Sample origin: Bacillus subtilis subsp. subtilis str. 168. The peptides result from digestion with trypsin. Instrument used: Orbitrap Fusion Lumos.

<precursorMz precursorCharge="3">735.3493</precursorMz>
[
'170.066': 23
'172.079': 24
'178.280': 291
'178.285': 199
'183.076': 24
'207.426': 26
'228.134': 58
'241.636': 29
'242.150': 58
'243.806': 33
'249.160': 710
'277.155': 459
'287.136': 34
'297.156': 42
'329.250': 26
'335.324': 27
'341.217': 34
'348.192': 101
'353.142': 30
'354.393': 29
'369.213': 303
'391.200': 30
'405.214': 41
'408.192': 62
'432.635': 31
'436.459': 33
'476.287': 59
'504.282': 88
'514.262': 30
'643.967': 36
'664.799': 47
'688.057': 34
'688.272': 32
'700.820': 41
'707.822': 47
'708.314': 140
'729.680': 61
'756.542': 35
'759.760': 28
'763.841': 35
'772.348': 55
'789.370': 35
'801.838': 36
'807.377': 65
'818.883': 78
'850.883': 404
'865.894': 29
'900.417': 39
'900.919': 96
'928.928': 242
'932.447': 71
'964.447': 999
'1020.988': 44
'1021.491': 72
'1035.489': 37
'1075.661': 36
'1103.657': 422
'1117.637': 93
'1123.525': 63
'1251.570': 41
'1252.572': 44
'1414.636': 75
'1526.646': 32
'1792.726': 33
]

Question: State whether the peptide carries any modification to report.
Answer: Yes. On the peptide: oxidation on M18.

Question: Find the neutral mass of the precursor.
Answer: Mass (neutral) 2203.026 Da, computed as (m/z − 1.00728) × 3.

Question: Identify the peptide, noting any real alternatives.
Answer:
1. YLAGVSAQYESEVVYHNM[+15.9949]K - 0.99

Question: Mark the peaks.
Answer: {"228.13": "internal-AGV", "242.15": "internal-LAG", "249.16": "a_2", "277.16": "b_2", "287.14": "internal-SAQ", "341.22": "internal-LAGV", "348.19": "b_3", "405.21": "b_4", "408.19": "y_3", "476.29": "a_5", "504.28": "b_5", "707.82": "y_11^2", "708.31": "y_5", "729.68": "precursor-17^3", "807.38": "y_6", "818.88": "y_14-64^2", "850.88": "y_14^2", "900.42": "y_15^2", "928.93": "y_16^2", "932.45": "y_17-64^2", "964.45": "y_17^2", "1020.99": "y_18^2", "1021.49": "y_18^2 13C", "1035.49": "y_8", "1251.57": "y_10", "1252.57": "y_10 13C", "1414.64": "y_11"}

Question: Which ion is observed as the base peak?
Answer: The signal at m/z 964.447 corresponds to y_17^2, namely the last 17 residues (AGVSAQYESEVVYHNMK), charge 2+.